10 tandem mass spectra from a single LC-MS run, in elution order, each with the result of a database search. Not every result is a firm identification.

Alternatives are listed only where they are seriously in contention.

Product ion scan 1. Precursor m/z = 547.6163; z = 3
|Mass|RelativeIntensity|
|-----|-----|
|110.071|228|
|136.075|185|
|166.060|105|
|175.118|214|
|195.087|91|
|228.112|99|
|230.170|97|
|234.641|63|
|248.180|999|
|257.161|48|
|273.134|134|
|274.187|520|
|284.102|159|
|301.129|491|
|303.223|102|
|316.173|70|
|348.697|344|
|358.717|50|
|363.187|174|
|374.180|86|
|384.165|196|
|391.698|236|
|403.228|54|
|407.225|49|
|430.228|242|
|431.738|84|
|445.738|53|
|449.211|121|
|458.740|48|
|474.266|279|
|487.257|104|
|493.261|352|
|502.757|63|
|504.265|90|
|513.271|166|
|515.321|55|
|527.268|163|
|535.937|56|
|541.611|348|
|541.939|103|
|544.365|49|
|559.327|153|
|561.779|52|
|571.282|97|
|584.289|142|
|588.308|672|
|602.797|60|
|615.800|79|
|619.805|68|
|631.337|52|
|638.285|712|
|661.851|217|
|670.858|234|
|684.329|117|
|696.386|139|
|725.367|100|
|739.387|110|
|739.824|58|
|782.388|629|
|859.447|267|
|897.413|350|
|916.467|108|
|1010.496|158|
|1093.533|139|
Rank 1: [Acetyl]-TLGASEGPGRQAAEVR (prob. 40%)
Identified fragments:
175.12,y1+
257.16,y2-NH3+
274.19,y2+
403.23,y3+
474.27,y4+
541.61,precursor-H2O+++
541.94,precursor-NH3+++
584.29,b12++
619.81,b13++
684.33,b14++

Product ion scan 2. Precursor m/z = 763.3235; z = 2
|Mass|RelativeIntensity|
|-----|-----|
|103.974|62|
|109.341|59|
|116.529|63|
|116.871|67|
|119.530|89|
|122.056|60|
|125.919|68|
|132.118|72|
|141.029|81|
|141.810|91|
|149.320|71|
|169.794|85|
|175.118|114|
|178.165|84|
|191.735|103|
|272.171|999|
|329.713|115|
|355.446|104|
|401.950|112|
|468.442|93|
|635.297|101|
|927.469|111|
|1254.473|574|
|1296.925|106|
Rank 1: [TMT6plex]-SGC[Carbamidomethyl]TPC[Carbamidomethyl]SC[Carbamidomethyl]DPR (prob. 65%)
Identified fragments:
175.12,y1+
272.17,y2+
635.30,b4+
1254.47,b9+

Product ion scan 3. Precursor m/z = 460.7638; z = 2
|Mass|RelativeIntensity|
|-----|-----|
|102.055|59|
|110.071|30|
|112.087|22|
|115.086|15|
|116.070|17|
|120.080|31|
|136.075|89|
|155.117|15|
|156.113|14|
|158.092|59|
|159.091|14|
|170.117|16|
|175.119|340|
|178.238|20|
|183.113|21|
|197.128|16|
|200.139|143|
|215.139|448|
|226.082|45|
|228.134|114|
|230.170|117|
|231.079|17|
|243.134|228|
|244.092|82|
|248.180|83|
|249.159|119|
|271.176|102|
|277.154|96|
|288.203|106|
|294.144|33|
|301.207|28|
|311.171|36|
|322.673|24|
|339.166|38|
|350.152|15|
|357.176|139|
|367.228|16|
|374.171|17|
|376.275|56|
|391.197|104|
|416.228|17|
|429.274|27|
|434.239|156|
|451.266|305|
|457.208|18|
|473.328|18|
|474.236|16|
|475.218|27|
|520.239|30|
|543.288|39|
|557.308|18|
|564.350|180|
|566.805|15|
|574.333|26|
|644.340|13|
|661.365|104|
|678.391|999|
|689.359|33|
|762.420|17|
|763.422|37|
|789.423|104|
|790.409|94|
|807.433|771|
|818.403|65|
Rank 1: no peptide assigned

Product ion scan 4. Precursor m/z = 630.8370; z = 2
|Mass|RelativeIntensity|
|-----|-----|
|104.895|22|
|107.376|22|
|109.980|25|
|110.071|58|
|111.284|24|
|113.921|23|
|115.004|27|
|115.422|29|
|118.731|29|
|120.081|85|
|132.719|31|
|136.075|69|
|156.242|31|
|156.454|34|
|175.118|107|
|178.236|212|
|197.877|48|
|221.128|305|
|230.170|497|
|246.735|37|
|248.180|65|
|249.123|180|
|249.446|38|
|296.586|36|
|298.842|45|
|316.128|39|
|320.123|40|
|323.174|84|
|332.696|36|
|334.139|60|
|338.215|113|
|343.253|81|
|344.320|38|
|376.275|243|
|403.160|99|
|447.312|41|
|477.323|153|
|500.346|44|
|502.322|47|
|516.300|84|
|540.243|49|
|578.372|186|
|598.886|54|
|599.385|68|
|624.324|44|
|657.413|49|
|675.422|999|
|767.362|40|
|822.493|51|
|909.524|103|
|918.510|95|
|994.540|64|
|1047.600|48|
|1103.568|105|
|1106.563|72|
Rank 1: none found

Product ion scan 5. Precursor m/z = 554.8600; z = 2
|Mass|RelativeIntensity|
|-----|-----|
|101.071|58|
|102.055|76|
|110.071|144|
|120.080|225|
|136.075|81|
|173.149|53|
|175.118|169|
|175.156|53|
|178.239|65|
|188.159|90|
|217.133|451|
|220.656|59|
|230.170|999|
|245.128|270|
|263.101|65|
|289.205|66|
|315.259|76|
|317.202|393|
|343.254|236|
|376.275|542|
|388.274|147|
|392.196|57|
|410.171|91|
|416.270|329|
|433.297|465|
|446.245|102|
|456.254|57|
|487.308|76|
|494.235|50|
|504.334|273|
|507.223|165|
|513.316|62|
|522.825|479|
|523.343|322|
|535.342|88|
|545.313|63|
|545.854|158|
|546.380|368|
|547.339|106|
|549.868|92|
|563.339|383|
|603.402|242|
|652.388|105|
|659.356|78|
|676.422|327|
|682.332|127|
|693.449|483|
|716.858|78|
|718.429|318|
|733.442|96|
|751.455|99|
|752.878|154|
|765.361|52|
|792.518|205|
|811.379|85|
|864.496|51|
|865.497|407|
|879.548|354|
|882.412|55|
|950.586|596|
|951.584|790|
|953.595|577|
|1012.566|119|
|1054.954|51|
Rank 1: unidentified

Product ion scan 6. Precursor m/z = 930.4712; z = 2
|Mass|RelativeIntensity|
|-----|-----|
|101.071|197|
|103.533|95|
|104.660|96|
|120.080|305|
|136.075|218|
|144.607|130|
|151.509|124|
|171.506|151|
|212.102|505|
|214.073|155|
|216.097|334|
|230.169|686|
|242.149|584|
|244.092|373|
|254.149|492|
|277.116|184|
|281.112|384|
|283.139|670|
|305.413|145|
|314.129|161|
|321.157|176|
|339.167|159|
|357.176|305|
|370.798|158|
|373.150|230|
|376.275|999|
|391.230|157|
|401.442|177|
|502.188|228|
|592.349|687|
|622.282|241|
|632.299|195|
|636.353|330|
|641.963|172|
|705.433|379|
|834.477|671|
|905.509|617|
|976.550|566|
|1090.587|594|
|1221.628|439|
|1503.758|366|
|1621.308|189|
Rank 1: no reliable match

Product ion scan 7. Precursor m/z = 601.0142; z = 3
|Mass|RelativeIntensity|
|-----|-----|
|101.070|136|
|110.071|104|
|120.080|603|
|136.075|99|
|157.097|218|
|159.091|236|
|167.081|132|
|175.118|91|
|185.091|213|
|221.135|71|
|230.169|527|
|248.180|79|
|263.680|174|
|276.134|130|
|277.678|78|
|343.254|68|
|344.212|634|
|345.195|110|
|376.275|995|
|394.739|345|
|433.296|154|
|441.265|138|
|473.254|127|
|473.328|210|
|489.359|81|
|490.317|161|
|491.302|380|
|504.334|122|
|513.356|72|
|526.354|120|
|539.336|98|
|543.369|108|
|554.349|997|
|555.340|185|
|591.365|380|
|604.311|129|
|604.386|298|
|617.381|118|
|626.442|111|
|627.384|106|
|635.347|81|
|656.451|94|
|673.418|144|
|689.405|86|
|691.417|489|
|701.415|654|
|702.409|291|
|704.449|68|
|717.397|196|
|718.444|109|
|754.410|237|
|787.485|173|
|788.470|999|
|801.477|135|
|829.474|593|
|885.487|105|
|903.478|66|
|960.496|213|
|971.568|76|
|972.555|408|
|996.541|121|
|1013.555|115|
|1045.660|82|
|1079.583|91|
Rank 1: no reliable match

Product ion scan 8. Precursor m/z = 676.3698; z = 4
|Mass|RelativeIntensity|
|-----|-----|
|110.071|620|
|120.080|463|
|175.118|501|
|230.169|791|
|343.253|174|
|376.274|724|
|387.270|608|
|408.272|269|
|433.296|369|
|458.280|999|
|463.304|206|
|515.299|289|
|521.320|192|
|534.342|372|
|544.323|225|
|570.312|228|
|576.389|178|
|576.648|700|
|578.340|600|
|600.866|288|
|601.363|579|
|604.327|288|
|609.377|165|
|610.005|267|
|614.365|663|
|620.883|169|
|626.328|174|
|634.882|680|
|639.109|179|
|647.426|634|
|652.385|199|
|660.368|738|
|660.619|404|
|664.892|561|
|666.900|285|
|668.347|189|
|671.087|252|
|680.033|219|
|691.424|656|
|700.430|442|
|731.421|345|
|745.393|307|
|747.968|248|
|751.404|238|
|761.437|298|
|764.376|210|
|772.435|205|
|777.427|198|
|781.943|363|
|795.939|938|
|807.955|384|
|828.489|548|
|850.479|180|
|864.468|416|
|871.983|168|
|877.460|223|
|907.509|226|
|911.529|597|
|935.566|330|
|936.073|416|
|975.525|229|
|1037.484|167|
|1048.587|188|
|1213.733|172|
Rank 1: no confident match

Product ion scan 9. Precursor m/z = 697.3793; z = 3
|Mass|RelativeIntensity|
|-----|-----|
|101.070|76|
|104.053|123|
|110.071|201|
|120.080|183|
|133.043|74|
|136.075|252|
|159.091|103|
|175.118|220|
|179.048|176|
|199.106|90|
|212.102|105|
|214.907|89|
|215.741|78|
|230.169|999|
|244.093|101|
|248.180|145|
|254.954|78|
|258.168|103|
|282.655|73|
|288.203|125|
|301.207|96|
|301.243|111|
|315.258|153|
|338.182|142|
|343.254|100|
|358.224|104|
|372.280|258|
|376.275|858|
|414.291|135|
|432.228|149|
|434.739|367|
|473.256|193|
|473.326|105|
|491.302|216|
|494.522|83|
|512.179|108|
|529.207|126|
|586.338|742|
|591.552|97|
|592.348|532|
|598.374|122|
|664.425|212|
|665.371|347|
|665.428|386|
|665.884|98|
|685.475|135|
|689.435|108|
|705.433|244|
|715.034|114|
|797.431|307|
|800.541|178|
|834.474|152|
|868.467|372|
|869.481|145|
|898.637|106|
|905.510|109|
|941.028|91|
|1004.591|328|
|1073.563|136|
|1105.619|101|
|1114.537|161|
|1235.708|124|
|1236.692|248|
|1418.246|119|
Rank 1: not identified

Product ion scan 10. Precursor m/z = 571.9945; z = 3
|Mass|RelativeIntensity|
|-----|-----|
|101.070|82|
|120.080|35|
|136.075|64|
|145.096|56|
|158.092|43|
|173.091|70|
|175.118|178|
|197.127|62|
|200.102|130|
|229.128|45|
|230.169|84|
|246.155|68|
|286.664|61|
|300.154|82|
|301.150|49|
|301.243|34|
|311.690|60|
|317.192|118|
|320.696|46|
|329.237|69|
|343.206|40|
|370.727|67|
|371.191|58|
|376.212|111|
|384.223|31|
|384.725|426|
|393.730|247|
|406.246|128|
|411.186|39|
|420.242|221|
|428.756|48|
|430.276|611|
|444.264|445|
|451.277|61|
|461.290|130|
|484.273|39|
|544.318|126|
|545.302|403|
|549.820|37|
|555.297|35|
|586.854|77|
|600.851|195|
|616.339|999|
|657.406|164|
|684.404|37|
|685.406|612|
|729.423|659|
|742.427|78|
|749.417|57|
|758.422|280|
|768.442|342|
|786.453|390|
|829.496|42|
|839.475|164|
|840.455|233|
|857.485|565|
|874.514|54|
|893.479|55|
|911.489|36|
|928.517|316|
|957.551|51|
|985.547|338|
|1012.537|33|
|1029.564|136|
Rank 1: no confident match

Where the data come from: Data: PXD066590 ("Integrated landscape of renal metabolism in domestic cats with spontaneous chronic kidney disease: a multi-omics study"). Sample species: Felis catus. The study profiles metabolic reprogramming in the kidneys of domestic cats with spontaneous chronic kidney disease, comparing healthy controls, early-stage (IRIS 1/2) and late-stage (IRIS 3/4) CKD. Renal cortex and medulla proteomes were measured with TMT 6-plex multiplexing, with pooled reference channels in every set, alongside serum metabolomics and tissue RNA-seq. Sample conditions: material: kidney cortex. Digest: trypsin. Instrument used: Orbitrap Fusion Lumos.